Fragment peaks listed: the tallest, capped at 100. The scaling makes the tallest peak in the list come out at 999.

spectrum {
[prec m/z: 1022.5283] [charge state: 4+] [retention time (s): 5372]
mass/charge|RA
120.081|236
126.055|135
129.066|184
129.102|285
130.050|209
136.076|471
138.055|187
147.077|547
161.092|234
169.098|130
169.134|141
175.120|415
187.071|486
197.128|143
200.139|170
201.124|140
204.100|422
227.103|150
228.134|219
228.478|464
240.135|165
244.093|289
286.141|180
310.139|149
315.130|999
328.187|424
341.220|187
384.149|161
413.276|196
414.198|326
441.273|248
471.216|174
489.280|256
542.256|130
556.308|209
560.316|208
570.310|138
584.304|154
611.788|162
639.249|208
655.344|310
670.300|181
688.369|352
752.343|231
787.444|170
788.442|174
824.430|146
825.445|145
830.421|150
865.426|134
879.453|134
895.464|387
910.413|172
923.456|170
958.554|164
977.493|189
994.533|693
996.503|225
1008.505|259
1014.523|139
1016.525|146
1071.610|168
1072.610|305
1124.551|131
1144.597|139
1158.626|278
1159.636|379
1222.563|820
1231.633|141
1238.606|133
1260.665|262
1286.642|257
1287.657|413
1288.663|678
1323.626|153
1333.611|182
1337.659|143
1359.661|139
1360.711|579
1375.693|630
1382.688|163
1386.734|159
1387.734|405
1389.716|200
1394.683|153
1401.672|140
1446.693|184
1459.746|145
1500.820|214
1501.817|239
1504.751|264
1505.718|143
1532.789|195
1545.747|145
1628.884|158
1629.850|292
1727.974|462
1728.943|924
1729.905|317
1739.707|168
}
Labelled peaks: none made
What it could be: unidentified

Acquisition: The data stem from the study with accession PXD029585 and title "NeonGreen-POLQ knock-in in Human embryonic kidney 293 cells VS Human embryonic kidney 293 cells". Biological source: Homo sapiens. The sample: strain: HEK-293T; material: nuclear extract; extract: mNeonGreen-Trap immunoprecipitation. The digestion used trypsin. Instrument: Orbitrap Exploris 480 (fragmentation by HCD).